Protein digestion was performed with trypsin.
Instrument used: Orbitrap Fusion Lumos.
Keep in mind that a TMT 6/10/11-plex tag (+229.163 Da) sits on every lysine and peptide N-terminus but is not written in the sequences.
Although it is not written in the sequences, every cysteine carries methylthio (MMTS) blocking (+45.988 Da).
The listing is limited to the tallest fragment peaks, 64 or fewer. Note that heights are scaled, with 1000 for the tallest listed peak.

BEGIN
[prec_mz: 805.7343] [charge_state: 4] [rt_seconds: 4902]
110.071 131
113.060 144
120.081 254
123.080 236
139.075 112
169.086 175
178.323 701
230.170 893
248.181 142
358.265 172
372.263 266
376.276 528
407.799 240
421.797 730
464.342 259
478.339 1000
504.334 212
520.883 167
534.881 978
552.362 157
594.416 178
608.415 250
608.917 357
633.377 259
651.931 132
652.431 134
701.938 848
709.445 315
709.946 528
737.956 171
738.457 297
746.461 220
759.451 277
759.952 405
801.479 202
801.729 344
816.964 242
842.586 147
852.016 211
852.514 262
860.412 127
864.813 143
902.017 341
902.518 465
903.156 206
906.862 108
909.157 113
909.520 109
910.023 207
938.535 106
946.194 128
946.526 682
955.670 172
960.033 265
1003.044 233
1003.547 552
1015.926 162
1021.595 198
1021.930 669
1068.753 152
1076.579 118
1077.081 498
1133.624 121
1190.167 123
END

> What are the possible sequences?
GKVVLLFSDGLDDGIEKLEQK
ID confidence: 0.99

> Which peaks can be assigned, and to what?
120.081,imm(F)
230.170,intact tag
358.265,y1-H2O+
372.263,b3++
376.276,y1+
421.797,b4++
478.339,b5++
504.334,y2+
534.881,b6++
552.362,y5++
608.415,b7++
608.917,b7++ 13C
633.377,y3+
651.931,b8++
652.431,b8++ 13C
701.938,y8++
709.445,b9++
709.946,b9++ 13C
737.956,b10++
738.457,b10++ 13C
746.461,y4+
759.451,y9++
759.952,y9++ 13C
801.479,precursor-NH3++++
801.729,precursor-NH3++++ 13C
816.964,y10++
842.586,b4+
852.016,b12++
852.514,b12++ 13C
902.017,y12++
902.518,y12++ 13C
909.520,b13++
910.023,b13++ 13C
955.670,b5+
1003.044,y14++
1003.547,y14++ 13C
1068.753,b6+
1076.579,y15++

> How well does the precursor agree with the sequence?
By calculation the m/z is 805.7307, which means an error of +4.4 ppm.

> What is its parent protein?
Collagen alpha-6(VI) chain (Col6a6, Q8C6K9), residues 1295 to 1315.